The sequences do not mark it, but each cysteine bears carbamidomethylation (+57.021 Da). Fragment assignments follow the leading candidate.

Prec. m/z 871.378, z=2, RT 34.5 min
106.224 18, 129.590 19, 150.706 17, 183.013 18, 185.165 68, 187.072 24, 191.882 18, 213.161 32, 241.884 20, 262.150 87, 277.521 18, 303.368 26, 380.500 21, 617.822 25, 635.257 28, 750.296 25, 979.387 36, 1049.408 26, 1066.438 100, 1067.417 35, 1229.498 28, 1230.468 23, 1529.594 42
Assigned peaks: 262.150 -> y2 | 635.257 -> y5 | 750.296 -> y6 | 979.387 -> y8 | 1066.438 -> y9 | 1229.498 -> y10 | 1529.594 -> y13 | 213.161 -> b2 | 1049.408 -> y9-17 | 185.165 -> a2 | 187.072 -> int. GE
Interpretation: VLGENYSTQDEEDSR - 99%
PTMs: none; Bonds covered: 7 of 14; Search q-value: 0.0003; Measured neutral mass: 1740.741 Da

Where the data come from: Proteins were subjected to digestion with trypsin. Instrument: Q Exactive (fragmentation by HCD).